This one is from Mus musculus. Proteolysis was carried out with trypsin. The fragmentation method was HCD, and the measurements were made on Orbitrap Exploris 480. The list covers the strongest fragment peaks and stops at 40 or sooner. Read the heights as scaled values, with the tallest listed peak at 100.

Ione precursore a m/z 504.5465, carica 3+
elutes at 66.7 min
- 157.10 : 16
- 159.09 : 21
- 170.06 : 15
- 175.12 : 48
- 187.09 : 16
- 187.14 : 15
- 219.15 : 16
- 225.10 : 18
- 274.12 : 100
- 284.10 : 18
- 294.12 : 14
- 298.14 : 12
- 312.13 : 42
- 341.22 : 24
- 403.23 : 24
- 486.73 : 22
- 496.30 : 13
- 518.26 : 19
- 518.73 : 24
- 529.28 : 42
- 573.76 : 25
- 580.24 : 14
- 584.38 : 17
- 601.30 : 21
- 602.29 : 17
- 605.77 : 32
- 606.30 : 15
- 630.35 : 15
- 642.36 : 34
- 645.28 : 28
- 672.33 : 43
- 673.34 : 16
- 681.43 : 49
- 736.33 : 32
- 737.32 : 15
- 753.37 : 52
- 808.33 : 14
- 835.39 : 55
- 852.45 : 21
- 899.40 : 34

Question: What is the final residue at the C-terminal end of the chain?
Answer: Arginine, written R.

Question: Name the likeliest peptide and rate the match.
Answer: DWSSHYAM(ox)DLDR
Reliability: 0.99

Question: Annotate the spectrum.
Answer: 175.12 y(1), 403.23 y(3), 518.26 y(4), 736.33 y(6), 899.40 y(7), 518.73 y(8)^2, 605.77 y(10)^2, 672.33 y(6)-CH4SO, 835.39 y(7)-CH4SO, 486.73 y(8)-CH4SO^2, 573.76 y(10)-CH4SO^2, 284.10 b(2)-H2O, 274.12 a(2), 312.13 int SSH, 159.09 Imm-W

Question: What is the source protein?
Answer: 5'-3' exonuclease PLD4 (Pld4, Q8BG07), residues 483 to 494.